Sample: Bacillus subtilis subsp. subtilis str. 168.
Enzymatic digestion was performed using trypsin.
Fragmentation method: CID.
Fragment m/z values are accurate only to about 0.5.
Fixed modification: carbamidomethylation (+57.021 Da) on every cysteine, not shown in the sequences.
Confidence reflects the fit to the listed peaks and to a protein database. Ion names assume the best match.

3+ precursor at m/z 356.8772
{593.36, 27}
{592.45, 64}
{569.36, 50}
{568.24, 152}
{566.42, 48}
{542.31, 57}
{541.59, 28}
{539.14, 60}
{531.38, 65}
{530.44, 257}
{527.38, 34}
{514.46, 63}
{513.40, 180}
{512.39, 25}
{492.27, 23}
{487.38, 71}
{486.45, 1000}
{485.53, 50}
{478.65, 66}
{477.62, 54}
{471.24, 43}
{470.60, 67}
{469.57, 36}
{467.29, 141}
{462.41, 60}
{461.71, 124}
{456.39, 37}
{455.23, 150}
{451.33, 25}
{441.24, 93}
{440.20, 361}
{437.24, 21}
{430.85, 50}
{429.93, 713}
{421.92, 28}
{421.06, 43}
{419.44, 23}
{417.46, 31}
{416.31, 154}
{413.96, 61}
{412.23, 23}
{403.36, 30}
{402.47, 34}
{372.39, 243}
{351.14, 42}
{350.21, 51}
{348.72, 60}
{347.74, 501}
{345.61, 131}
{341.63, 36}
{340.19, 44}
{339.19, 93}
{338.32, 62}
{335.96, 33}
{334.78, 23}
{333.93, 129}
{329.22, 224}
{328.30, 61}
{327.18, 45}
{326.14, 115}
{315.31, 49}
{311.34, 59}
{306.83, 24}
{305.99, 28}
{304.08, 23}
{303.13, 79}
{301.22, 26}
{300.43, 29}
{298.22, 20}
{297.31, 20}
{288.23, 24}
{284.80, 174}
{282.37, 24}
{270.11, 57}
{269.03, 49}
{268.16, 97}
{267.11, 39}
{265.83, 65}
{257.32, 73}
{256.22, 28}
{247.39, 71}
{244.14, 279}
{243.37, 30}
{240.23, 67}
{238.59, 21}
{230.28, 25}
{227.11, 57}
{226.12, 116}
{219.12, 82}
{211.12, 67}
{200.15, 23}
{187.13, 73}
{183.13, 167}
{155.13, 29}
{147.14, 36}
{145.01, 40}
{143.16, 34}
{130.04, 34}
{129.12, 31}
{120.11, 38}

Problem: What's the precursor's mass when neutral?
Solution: 1067.610 Da [(m/z − 1.00728) × 3].

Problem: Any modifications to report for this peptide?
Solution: No, none.

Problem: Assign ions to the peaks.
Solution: y8++ at 486.45, y7++ at 429.93, b4 at 440.20, y4 at 530.44, y6++ at 372.39, a2 at 183.13, y3 at 416.31, b8++ at 461.71, b3 at 326.14, b4 13C at 441.24, b2 at 211.12, y4 13C at 531.38, y1 at 147.14, y3 13C at 417.46

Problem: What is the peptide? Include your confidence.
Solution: PLDNVNIRK
Assignment confidence: 0.99

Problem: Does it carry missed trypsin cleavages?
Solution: 1 in total, after R8.

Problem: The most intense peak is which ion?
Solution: m/z 486.45 is identified as y8++, representing the last 8 residues (LDNVNIRK), charge 2+.

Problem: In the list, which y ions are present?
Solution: y1, y3, y4, y6, y7 and y8.

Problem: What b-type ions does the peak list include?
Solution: b2, b3, b4 and b8.